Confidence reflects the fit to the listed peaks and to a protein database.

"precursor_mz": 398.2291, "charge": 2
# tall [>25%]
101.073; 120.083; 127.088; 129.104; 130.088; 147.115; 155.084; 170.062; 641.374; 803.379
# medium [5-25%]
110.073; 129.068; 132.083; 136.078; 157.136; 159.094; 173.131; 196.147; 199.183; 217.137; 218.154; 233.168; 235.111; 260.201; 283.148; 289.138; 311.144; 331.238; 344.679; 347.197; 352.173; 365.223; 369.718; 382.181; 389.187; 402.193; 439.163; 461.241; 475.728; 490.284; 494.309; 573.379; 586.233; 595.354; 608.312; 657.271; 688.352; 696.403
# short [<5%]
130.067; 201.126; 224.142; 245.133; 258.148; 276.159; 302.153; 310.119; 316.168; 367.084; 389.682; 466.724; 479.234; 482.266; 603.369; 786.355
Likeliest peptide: GPFYAIK (secure, 99%)
Modifications: none
Chemical formula: C40H58N8O9
Calculated mass: 794.4327 Da
Intensity explained: 54%
Bonds covered: 6 of 6
Species: Carnobacterium divergens
Observed mass: 794.444 Da
Interpreted peaks: 120.083 -> imm(F); 127.088 -> a(2); 129.104 -> y(1)-H2O; 130.088 -> y(1)-NH3; 136.078 -> imm(Y); 147.115 -> y(1); 155.084 -> b(2); 217.137 -> internal-PF-CO; 235.111 -> internal-YA; 245.133 -> internal-PF; 260.201 -> y(2); 283.148 -> internal-FY-CO; 302.153 -> b(3); 311.144 -> internal-FY; 331.238 -> y(3); 369.718 -> y(6) 2+; 382.181 -> internal-FYA; 479.234 -> internal-PFYA; 494.309 -> y(4); 641.374 -> y(5)

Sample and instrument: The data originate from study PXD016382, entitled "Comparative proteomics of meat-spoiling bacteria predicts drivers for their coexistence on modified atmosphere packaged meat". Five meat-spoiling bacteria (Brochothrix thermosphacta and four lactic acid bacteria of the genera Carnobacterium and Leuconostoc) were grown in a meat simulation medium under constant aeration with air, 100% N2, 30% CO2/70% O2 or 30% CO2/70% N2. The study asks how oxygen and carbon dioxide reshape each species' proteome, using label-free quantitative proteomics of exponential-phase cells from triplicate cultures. Sample conditions: material: bacterial cells; medium: meat simulation medium; time: exponential growth phase. The digestion used trypsin. Run on Q Exactive HF-X, fragmented with HCD.